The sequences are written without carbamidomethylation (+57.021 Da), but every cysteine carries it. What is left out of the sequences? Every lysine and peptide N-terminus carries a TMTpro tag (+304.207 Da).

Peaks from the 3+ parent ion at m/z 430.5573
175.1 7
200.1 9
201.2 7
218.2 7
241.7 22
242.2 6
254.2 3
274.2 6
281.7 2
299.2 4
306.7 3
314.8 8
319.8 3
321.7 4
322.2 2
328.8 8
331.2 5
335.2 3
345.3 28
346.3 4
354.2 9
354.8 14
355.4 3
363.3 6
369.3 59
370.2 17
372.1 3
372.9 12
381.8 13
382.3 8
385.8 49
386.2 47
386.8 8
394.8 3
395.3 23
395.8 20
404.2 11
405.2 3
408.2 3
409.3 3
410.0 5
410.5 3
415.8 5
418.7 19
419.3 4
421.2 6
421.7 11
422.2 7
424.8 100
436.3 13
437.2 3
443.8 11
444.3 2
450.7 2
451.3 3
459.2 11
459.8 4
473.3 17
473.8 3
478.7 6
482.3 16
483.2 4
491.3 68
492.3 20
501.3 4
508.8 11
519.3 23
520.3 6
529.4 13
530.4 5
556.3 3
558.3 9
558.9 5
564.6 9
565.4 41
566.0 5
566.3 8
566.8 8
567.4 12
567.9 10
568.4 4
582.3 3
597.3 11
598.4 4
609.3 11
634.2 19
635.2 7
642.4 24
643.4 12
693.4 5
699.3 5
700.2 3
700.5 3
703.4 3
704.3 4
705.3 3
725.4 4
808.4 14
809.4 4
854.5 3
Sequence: MEQDHAVR
ID confidence: 99%
Other candidates: -
Modifications: only the fixed ones; Formula: C47[13C]7H89N15[15N]2O17S; Calculated monoisotopic mass: 1288.6519 Da; Precursor mass error: -1.4 ppm; Intensity explained: 32%; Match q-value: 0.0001; Taxon: Homo sapiens
Labelled peaks:
175.1  y1
274.2  y2
345.3  y3
482.3  y4
241.7  y4²⁺
597.3  y5
299.2  y5²⁺
200.1  y5³⁺
725.4  y6
854.5  y7
436.3  b1
565.4  b2
693.4  b3
808.4  b4
473.3  b5²⁺
508.8  b6²⁺
558.3  b7²⁺
395.8  b4-H2O²⁺
424.8  prec-H2O³⁺
437.2  b1 13C
483.2  y4 13C
598.4  y5 13C
809.4  b4 13C

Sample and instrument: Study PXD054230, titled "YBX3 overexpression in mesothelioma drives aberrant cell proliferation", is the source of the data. Taxonomy: Homo sapiens. The study examines changes in RNA-binding proteins in malignant pleural mesothelioma using orthogonal organic phase separation (OOPS). Interfaces (RNA-bound proteins) and inputs (total proteome) of three patient-derived mesothelioma cell lines and healthy primary control cells grown under standard conditions were TMT-multiplexed and analysed, with each deposited result covering all cell lines. Digestion enzyme: trypsin. Fragmentation: CID; instrument: Orbitrap Fusion Lumos. Fragment m/z values are accurate only to about 0.5.